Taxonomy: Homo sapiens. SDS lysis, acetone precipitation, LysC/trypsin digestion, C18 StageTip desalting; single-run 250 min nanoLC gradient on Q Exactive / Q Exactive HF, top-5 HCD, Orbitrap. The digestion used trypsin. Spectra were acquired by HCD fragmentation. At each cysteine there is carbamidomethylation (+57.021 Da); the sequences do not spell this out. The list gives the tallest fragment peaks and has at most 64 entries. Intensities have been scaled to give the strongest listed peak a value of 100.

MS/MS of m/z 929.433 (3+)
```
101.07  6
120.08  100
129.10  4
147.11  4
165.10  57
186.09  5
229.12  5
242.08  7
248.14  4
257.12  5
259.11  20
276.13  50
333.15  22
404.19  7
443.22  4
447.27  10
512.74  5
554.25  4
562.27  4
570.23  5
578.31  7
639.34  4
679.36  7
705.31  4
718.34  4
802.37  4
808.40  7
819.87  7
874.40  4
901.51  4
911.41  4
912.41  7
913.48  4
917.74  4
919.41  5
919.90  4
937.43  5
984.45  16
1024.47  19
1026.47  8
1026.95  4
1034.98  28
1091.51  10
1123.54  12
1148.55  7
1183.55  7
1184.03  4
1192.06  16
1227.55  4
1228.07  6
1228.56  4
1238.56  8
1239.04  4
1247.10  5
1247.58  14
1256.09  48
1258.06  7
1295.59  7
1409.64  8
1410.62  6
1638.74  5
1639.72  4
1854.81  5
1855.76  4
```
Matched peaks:
| m/z | ion |
|---|---|
| 147.11 | y1 +K |
| 447.27 | y4 +GSR |
| 578.31 | y5 +M |
| 679.36 | y6 +T |
| 808.40 | y7 +E |
| 937.43 | y8 +E |
| 1024.47 | y9 +S |
| 512.74 | y9^2+ |
| 1123.54 | y10 +V |
| 562.27 | y10^2+ |
| 1238.56 | y11 +D |
| 1295.59 | y12 +G |
| 1409.64 | y13 +N |
| 705.31 | y13^2+ |
| 1638.74 | y15 +TQ |
| 819.87 | y15^2+ |
| 1854.81 | y17 +SE |
| 984.45 | y18^2+ +L |
| 1034.98 | y19^2+ +T |
| 1091.51 | y20^2+ +L |
| 1192.06 | y22^2+ +SN |
| 1256.09 | y24^2+ +GA |
| 276.13 | b2 +FQ |
| 333.15 | b3 +G |
| 404.19 | b4 +A |
| 718.34 | b7 +SNL |
| 1148.55 | b11 |
| 129.10 | y1-H2O |
| 1026.47 | y19-NH3^2+ |
| 1183.55 | y22-NH3^2+ |
| 1247.10 | y24-H2O^2+ |
| 1247.58 | y24-NH3^2+ |
| 259.11 | b2-NH3 |
| 802.37 | b8-NH3 |
| 248.14 | a2 |
| 186.09 | QG internal |
| 257.12 | QGA internal |
| 101.07 | Q immonium |
| 120.08 | F immonium |
Candidate sequences:
1) FQGASNLTLSETQNGDVSEETMGSRK	0.99
PTMs: none
Explained intensity: 75%
Species: Homo sapiens
Residues whose order the peaks leave open: F1-Q2, S5-N6, S10-E11, T12-Q13, G23-R25